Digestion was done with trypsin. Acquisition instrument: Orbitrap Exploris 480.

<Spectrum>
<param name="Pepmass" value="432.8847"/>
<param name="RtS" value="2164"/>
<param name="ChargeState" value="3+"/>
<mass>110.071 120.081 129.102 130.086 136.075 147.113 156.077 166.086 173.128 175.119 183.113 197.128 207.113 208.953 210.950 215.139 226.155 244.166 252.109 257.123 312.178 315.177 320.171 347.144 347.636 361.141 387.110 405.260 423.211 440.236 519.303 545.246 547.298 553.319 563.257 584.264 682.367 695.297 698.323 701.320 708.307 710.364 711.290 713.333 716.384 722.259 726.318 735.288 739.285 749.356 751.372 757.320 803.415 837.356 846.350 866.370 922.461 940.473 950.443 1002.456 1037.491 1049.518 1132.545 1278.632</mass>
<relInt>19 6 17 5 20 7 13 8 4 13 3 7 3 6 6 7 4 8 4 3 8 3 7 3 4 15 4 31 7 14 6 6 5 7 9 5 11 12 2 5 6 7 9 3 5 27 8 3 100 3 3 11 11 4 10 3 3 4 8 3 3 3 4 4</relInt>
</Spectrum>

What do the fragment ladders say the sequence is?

The uncharged mass of the precursor at m/z 432.8847 (3+) is 1295.632 Da.

With water plus a proton (19.018) as the starting point, the y ladder from the C-terminus reads:
y1 175.119: +156.101 = R
y2 312.178: +137.059 = H
y3 440.236: +128.058 = Q
y4 553.319: +113.083 = L/I
y5 716.384: +163.065 = Y
y6 803.415: +87.031 = S
y7 940.473: +137.058 = H
From the final y ion to the whole peptide (MH+): 356.17 = an unassigned stretch

Together the steps give [356.17 Da]HSYLQHR, with each open stretch written as its mass. L is written for L/I.

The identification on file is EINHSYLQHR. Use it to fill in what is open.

- EIN: calculated 356.170, observed 356.17
Its calculated mass is 1295.637 Da, and the precursor gives 1295.632.

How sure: secure
Marked peaks:
| m/z | ion |
|---|---|
| 110.071 | imm(H) |
| 136.075 | imm(Y) |
| 175.119 | y1 |
| 215.139 | a2 |
| 312.178 | y2 |
| 423.211 | y3-NH3 |
| 440.236 | y3 |
| 553.319 | y4 |
| 563.257 | b5-H2O |
| 716.384 | y5 |
| 726.318 | b6-H2O |
| 803.415 | y6 |
| 922.461 | y7-H2O |
| 940.473 | y7 |
| 1037.491 | y8-NH3 |